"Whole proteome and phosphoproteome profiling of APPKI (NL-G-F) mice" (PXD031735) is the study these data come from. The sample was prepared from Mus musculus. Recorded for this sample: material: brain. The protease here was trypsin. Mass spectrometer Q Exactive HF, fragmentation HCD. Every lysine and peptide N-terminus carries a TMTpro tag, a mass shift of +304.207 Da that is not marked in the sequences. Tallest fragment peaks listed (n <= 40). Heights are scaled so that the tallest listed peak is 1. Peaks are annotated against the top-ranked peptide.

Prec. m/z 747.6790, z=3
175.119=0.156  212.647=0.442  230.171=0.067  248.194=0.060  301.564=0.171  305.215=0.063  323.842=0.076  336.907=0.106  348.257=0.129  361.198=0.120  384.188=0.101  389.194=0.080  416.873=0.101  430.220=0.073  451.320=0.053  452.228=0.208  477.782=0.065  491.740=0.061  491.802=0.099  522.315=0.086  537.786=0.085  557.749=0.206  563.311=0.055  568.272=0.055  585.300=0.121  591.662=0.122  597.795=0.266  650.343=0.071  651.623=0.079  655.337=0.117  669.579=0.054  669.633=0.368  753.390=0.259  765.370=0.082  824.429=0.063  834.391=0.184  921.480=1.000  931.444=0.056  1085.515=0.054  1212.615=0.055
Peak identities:
175.119 y1 +R
585.300 y5
753.390 y7 +PA
824.429 y8 +A
921.480 y9 +P
1212.615 y12 +PGH
655.337 y13(2+) +P
563.311 b3 +GSN
650.343 b4 +S
765.370 b5 +D
384.188 y3-17
568.272 y5-17
834.391 b6-98
931.444 b7-98
1085.515 b9-98
389.194 internal PPGH
305.215 tag ion
Suggested sequence: GSNSDS[Phospho]PPGHPAPAPSPER (prob. 0.99)
Mods: phosphorylation on S6; Calculated monoisotopic mass: 2240.0184 Da; Matched intensity: 45%; Backbone bonds with an ion: 10 of 18; Protein: Ankyrin repeat domain-containing protein 63 (Ankrd63, A2ARS0); Location: 188-206; Order taken from the database: G1-N3, P8-H10, P13-A14, P15-E18